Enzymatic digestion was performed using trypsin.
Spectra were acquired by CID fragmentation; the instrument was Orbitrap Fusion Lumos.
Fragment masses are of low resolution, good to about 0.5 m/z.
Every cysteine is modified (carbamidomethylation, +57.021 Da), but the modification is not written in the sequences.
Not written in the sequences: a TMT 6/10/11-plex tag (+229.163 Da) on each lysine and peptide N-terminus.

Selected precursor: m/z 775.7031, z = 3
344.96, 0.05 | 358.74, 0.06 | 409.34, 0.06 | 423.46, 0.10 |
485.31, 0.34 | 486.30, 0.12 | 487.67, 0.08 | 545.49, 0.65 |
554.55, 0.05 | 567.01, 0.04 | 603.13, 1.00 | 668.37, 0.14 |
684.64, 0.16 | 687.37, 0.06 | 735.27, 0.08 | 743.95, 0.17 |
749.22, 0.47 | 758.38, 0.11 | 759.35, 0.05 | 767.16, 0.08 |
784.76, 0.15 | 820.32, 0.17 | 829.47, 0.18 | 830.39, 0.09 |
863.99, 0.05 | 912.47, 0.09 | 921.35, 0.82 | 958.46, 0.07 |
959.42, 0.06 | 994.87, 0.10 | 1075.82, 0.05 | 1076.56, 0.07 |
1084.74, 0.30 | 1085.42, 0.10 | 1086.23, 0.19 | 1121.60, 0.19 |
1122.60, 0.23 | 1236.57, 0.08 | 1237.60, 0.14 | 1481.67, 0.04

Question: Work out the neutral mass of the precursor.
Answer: The value is 2324.087 Da, the product of (m/z − 1.00728) and 3.

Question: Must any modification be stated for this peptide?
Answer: No, none.

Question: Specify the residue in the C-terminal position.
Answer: R = arginine.

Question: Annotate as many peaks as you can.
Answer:
  485.31 y3 +FYR
  687.37 y5 +SD
  758.38 y6 +A
  829.47 y7 +A
  958.46 y8 +E
  1121.60 y9 +Y
  1236.57 y10 +D
  358.74 b2++ +KE
  423.46 b3++ +E
  545.49 b5++ +ED
  603.13 b6++ +D
  684.64 b7++ +Y
  749.22 b8++ +E
  784.76 b9++ +A
  820.32 b10++ +A
  921.35 b12++ +SD
  994.87 b13++ +F
  486.30 y3 isotope
  759.35 y6 isotope
  830.39 y7 isotope

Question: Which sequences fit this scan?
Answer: KEEEDDYEAASDFYR
Chance of being right: 0.99

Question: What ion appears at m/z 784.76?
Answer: The ion b9++ accounts for m/z 784.76: the first 9 residues (KEEEDDYEA), charge 2+.